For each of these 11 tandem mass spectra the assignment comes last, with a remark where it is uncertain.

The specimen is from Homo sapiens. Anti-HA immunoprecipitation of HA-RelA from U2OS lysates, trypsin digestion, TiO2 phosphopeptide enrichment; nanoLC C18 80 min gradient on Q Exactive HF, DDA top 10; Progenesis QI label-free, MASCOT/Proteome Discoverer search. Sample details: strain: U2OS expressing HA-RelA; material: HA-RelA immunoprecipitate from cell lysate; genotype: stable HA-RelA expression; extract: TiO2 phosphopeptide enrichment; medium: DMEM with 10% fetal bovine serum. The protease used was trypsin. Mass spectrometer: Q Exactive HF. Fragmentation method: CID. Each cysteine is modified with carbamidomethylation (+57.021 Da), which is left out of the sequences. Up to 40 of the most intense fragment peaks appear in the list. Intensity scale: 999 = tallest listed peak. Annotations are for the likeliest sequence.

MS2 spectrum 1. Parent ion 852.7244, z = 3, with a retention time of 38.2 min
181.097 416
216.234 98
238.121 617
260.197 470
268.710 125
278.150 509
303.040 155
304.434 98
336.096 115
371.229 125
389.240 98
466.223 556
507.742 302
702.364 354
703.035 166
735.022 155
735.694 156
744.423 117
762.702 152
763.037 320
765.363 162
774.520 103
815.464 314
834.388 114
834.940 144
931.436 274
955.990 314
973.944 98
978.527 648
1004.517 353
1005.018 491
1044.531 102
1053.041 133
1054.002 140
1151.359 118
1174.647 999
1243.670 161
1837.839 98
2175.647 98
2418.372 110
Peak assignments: y2+ at 260.197, b3-H2O+ at 336.096, y3-H2O+ at 371.229, y3+ at 389.240, y19+++ at 735.022, y6+ at 744.423, y7+ at 815.464, y15-H3PO4++ at 834.940, y17-H3PO4++ at 955.990, y8+ at 978.527, y18-H3PO4++ at 1004.517, y18-H3PO4++ isotope at 1005.018, y19-H3PO4++ at 1053.041, y10+ at 1174.647, y11-H3PO4+ at 1243.670
Proposed peptide: ATT[Phospho]PPNQGRPDS[Phospho]PVYANLQELK (prob. 0.80); AT[Phospho]TPPNQGRPDS[Phospho]PVYANLQELK (prob. 0.20)
Localization is not certain.

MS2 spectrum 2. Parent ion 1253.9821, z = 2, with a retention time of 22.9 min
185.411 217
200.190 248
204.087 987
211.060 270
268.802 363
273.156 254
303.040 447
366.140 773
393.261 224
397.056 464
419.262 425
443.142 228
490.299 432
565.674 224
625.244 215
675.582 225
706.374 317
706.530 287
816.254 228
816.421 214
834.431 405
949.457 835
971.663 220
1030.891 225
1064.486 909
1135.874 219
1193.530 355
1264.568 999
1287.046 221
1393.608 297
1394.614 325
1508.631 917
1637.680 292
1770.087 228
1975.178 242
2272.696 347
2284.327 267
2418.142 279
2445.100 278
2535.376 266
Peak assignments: internal SGK at 273.156, y4+ at 419.262, y5+ at 490.299, y7+ at 706.374, y8-H2O+ at 816.421, y8+ at 834.431, y9+ at 949.457, y10+ at 1064.486, y11+ at 1193.530, y12+ at 1264.568, y13+ at 1393.608, y13+ isotope at 1394.614, y14+ at 1508.631, y15+ at 1637.680
Proposed peptide: LS[Phospho]SEDEEEDEAEDDQSEASGKK (prob. 0.55); LSS[Phospho]EDEEEDEAEDDQSEASGKK (prob. 0.40)
Localization is not certain.

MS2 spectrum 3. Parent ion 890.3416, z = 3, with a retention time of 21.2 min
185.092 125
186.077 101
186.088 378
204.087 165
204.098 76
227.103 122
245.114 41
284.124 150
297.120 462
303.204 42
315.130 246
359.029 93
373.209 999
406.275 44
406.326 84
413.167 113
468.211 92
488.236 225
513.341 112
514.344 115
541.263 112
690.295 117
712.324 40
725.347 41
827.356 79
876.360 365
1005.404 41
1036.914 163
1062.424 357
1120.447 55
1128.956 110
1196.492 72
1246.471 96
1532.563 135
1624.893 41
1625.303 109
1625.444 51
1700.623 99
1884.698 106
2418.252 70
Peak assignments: internal PS at 185.092, internal GQ at 186.088, internal PE at 227.103, internal PAD at 284.124, b3-H2O+ at 297.120, b3+ at 315.130, y3+ at 373.209, internal PADE at 413.167, internal PSPAD at 468.211, y4+ at 488.236, internal PADEK at 541.263, y6+ at 690.295, y8+ at 876.360, y9+ at 1005.404, y20-H3PO4++ at 1036.914, y10+ at 1062.424, y22-H3PO4++ at 1128.956, y12-H3PO4+ at 1246.471, y15-H3PO4+ at 1532.563
Proposed peptide: EGQPSPADEKGNDS[Phospho]DGEGESDDPEK (prob. 0.90)

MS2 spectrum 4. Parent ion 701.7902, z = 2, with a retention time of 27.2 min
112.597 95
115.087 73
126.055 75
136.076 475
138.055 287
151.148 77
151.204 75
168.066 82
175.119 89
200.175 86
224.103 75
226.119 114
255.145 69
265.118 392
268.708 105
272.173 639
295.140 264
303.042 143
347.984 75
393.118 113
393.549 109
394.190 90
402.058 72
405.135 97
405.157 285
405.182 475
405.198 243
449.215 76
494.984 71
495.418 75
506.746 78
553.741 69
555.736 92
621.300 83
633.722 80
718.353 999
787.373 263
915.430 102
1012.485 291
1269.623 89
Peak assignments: Imm-Y at 136.076, y1+ at 175.119, internal PQ at 226.119, y2-NH3+ at 255.145, a2+ at 265.118, y2+ at 272.173, internal PQS[Phospho] at 393.118, y7-H3PO4++ at 394.190, y9-H3PO4++ at 506.746, y9++ at 555.736, y5+ at 621.300, y6+ at 718.353, y7-H3PO4+ at 787.373, y8-H3PO4+ at 915.430, y9-H3PO4+ at 1012.485
Proposed peptide: YEPQS[Phospho]PGYEPR (prob. 0.98)

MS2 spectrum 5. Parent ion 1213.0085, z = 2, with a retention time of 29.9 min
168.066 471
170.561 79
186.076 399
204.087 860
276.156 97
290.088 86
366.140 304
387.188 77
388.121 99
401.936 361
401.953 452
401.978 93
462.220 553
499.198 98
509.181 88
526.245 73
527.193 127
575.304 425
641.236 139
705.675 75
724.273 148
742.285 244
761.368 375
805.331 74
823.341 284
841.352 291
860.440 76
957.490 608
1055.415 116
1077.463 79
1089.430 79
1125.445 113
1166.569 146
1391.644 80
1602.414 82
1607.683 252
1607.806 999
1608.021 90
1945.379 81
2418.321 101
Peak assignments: y2+ at 276.156, y3-H2O+ at 387.188, y4+ at 462.220, a4+ at 499.198, b4-H2O+ at 509.181, b4+ at 527.193, y5+ at 575.304, b5+ at 641.236, b6-H2O+ at 724.273, b6+ at 742.285, y7+ at 761.368, b7-H2O+ at 823.341, b7+ at 841.352, y8+ at 860.440, y9+ at 957.490, b10-H2O+ at 1125.445
Proposed peptide: EMEHNTVCAAGTS[Phospho]PVGEIGEEK (prob. 0.80); EMEHNTVCAAGT[Phospho]SPVGEIGEEK (prob. 0.10)
Localization is not certain.

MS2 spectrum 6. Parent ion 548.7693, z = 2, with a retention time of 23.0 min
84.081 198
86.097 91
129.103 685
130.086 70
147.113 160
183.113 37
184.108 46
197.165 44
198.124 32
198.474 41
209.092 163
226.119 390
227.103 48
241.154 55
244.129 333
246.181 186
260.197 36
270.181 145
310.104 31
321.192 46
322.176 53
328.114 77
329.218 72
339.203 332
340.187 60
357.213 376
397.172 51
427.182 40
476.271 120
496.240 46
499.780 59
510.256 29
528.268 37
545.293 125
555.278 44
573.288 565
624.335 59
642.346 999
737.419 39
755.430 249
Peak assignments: Imm-K-NH3 at 84.081, Imm-L/I at 86.097, y1-H2O+ at 129.103, y1-NH3+ at 130.086, y1+ at 147.113, b2-H2O+ at 226.119, b2-NH3+ at 227.103, b2+ at 244.129, y2+ at 246.181, a3+ at 329.218, b3-H2O+ at 339.203, b3-NH3+ at 340.187, b3+ at 357.213, y4+ at 476.271, p-H3PO4++ at 499.780, y5-H3PO4+ at 545.293, b6-H3PO4+ at 624.335, y6-H3PO4+ at 642.346, y7-H3PO4+ at 755.430
Proposed peptide: DKLPS[Phospho]TEVK (prob. 0.98)

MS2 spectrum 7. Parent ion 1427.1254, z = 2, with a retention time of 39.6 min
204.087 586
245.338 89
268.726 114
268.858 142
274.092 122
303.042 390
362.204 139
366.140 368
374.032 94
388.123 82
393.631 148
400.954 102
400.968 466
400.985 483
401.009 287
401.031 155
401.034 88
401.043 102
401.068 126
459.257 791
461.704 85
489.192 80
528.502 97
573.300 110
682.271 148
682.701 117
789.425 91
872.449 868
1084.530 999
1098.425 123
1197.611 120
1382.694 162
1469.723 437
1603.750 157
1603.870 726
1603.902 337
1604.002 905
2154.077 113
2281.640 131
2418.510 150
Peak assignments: y4+ at 362.204, y5+ at 459.257, y6+ at 573.300, y9+ at 872.449, y11+ at 1084.530, y12+ at 1197.611, y14+ at 1382.694, y15+ at 1469.723
Proposed peptide: EEGS[Phospho]LSDTEADAVSGQLPDPTTNPSAGK (prob. 0.50); EEGSLS[Phospho]DTEADAVSGQLPDPTTNPSAGK (prob. 0.35)
Localization is not certain.

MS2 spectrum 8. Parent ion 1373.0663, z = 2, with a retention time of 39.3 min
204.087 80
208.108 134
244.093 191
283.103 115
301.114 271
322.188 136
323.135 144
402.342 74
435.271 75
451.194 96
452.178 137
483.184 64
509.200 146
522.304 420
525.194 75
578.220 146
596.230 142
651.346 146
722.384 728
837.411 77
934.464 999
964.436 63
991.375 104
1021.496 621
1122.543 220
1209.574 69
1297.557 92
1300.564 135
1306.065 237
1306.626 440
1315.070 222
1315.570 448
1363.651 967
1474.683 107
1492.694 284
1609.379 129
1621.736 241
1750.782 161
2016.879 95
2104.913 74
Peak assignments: b2-H2O+ at 208.108, internal NE at 244.093, internal NEG-H2O at 283.103, internal NEG at 301.114, y2+ at 322.188, b3-NH3+ at 323.135, y3+ at 435.271, b4-H2O+ at 451.194, b4-NH3+ at 452.178, b5-NH3+ at 509.200, y4+ at 522.304, b6-NH3+ at 596.230, y5+ at 651.346, y6+ at 722.384, y7+ at 837.411, y8+ at 934.464, y9+ at 1021.496, y10+ at 1122.543, y11+ at 1209.574, y12+ at 1306.626, y13+ at 1363.651, y14-H2O+ at 1474.683, y14+ at 1492.694, y15+ at 1621.736, y16+ at 1750.782
Proposed peptide: QPNEGSSS[Phospho]QEEEGPSTSPDAESLFR (prob. 0.50); QPNEGSS[Phospho]SQEEEGPSTSPDAESLFR (prob. 0.45)
Localization is not certain.

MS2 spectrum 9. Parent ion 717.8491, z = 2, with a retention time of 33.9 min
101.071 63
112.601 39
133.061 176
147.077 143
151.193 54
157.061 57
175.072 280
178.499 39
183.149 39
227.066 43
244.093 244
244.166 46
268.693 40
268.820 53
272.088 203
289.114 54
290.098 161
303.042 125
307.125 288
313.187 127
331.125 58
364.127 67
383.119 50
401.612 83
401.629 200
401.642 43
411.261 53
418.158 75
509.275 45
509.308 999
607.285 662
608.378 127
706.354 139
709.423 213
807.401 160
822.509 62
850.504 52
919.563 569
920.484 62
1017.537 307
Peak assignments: Imm-Q at 101.071, a2+ at 147.077, b2-H2O+ at 157.061, b2+ at 175.072, internal DQ at 244.093, y2+ at 244.166, b3-H2O+ at 272.088, b3+ at 290.098, y3-H3PO4+ at 313.187, internal SDQ at 331.125, internal PVS[Phospho] at 364.127, internal PLTV at 411.261, b4+ at 418.158, y9++ at 509.275, y5-H3PO4+ at 509.308, y5+ at 607.285, y6-H3PO4+ at 608.378, y6+ at 706.354, y7-H3PO4+ at 709.423, y7+ at 807.401, y8-H3PO4+ at 822.509, y9-H3PO4+ at 919.563, y8+ at 920.484, y9+ at 1017.537
Proposed peptide: SSDQPLTVPVS[Phospho]PK (prob. 0.99)

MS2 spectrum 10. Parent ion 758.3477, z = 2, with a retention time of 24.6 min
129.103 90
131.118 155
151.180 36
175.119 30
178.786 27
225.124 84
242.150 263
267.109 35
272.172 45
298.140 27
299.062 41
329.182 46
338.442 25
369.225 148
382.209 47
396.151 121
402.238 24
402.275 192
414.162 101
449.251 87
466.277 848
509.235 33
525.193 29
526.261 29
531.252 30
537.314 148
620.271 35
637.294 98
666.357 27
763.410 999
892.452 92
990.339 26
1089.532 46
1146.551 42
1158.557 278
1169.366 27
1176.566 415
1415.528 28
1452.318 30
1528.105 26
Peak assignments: y1+ at 175.119, b2-NH3+ at 225.124, b2+ at 242.150, y2+ at 272.172, internal PEA at 298.140, b3+ at 329.182, y3+ at 369.225, y7++ at 382.209, y4-NH3+ at 449.251, y4+ at 466.277, b5-H3PO4+ at 526.261, y5+ at 537.314, y6+ at 666.357, y7+ at 763.410, y8+ at 892.452, y10-H3PO4+ at 1089.532, b11-H3PO4+ at 1146.551, y11-H3PO4+ at 1176.566
Proposed peptide: LQSS[Phospho]QEPEAPPPR (prob. 0.99)

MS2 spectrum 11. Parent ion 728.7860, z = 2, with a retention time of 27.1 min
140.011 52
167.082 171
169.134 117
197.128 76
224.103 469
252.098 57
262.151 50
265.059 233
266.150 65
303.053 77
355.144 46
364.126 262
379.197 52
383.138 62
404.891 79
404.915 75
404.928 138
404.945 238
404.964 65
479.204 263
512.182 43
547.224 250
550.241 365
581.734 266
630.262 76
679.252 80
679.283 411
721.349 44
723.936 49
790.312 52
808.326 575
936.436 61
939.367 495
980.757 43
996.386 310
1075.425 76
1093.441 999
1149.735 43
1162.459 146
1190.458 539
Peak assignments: a2+ at 169.134, b2+ at 197.128, y2+ at 262.151, internal PS[Phospho] at 265.059, b3-H3PO4+ at 266.150, b3+ at 364.126, y4+ at 479.204, y10++ at 547.224, y5+ at 550.241, y11-H3PO4++ at 581.734, y12-H3PO4++ at 630.262, y12++ at 679.252, y6+ at 679.283, y7-H2O+ at 790.312, y7+ at 808.326, y8+ at 939.367, y9+ at 996.386, y10-H2O+ at 1075.425, y10+ at 1093.441, y11-H3PO4+ at 1162.459
Proposed peptide: VPS[Phospho]PGMEEAGCSR (prob. 0.99)